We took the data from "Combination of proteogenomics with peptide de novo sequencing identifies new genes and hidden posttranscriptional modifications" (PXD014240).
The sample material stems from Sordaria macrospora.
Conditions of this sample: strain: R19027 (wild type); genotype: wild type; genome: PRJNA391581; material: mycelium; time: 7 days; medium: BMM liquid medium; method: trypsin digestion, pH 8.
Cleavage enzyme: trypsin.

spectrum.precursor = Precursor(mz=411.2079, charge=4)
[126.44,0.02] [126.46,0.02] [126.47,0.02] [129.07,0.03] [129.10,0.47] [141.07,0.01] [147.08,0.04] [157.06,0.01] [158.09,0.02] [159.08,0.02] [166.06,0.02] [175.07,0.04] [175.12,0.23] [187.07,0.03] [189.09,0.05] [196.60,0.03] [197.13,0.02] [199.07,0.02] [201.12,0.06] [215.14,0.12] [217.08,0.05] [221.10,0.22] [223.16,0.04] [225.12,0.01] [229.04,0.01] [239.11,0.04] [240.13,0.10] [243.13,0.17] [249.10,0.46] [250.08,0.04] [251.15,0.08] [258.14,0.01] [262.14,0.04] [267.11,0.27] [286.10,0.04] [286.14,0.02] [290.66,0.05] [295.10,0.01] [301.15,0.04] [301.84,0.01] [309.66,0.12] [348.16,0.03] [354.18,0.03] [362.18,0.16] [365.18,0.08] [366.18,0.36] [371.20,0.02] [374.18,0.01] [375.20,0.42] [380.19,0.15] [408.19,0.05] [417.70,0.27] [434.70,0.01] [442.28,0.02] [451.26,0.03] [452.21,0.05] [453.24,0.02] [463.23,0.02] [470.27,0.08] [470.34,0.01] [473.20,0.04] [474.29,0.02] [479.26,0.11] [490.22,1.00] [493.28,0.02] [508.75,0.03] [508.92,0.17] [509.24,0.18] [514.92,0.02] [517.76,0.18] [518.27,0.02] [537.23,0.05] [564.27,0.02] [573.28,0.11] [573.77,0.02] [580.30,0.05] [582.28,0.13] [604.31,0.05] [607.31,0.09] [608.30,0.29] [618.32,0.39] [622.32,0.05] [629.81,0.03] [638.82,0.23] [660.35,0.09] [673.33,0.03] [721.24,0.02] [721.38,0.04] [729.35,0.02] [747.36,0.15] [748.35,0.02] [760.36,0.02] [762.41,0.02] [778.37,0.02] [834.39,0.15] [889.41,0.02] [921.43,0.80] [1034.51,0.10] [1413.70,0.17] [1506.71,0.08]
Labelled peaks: [(175.12, "y1"), (375.20, "y3"), (490.22, "y4"), (618.32, "y5"), (309.66, "y5++"), (747.36, "y6"), (374.18, "y6++"), (834.39, "y7"), (417.70, "y7++"), (921.43, "y8"), (1034.51, "y9"), (517.76, "y9++"), (582.28, "y10++"), (638.82, "y11++"), (1413.70, "y12"), (354.18, "y12++++"), (514.92, "y13+++"), (366.18, "b3"), (479.26, "b4"), (240.13, "b4++"), (608.30, "b5"), (158.09, "y1-NH3"), (473.20, "y4-NH3"), (301.15, "y5-NH3++"), (729.35, "y6-H2O"), (365.18, "y6-H2O++"), (452.21, "y8-H2O++"), (508.75, "y9-H2O++"), (509.24, "y9-NH3++"), (573.28, "y10-H2O++"), (573.77, "y10-NH3++"), (629.81, "y11-H2O++"), (348.16, "b3-H2O"), (201.12, "a2"), (451.26, "a4"), (147.08, "SS-CO internal"), (157.06, "SS-H2O internal"), (159.08, "DA-CO internal"), (175.07, "SS internal"), (187.07, "DA internal"), (189.09, "SE-CO internal"), (199.07, "SE-H2O internal"), (215.14, "LE-CO internal"), (217.08, "SE internal"), (223.16, "HL-CO internal"), (225.12, "LE-H2O internal"), (239.11, "EH-CO internal"), (243.13, "LE internal"), (249.10, "EH-H2O internal"), (251.15, "HL internal"), (258.14, "EK internal"), (267.11, "EH internal"), (362.18, "EHL-H2O internal"), (380.19, "EHL internal"), (493.28, "HLEL internal")]
Leading candidate: VEHLELSSEKDAER
Est. probability: 99%
Elemental formula: C68H112N20O27; Explained intensity: 78%; Bond coverage: 12 of 13; Species: Sordaria macrospora; Precursor neutral mass: 1640.802 Da; Order not fixed by the main ion series: A12-E13